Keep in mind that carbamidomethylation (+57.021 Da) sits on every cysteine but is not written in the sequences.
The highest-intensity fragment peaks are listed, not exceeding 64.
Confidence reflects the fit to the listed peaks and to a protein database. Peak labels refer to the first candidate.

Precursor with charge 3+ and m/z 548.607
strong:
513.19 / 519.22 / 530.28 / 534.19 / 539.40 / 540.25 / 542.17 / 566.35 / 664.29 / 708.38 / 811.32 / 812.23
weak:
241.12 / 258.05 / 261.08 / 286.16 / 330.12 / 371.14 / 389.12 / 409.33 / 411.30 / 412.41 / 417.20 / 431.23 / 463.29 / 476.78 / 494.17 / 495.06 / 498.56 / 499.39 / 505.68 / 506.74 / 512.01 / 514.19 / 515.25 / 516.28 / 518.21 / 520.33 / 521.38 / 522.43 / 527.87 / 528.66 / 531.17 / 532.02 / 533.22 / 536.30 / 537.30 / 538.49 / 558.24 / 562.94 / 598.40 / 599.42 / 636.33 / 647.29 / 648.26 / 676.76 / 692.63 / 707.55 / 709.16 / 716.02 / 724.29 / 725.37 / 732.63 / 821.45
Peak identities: 261.08 y(3)+, 431.23 y(5)+, 821.45 y(8)+, 411.30 y(8)++, 566.35 y(11)++, 716.02 y(14)++, 513.19 b(5)+, 724.29 b(7)+, 412.41 b(8)++, 692.63 b(13)++, 534.19 b(10)-H2O++, 514.19 b(5)+ isotope
Hits: {"VNVEAPNVNM(ox)EGLGGK": "90%"}
Mods: oxidation on M10
Calculated mass: 1642.7985 Da
Share of listed intensity explained: 18%
Backbone bonds with an ion: 6 of 15
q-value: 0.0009
Protein match: AHNAK nucleoprotein (Ahnak, E9Q616)
Neutral mass: 1642.799 Da
Order taken from the database: V1-N2, V3-A5, P6-N7, N9-E11, G12-L13, G14-K16

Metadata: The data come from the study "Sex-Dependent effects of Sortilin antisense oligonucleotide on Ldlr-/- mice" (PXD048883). This one is from Mus musculus. Conditions of this sample: material: aortic arch; genotype: Ldlr knockout; medium: high-fat diet; time: 15 weeks of treatment; treatment: control antisense oligonucleotide (ASO-CT). Proteins were subjected to digestion with trypsin. Acquisition details: instrument Orbitrap Fusion Lumos, fragmentation CID. Fragment m/z values are accurate only to about 0.5.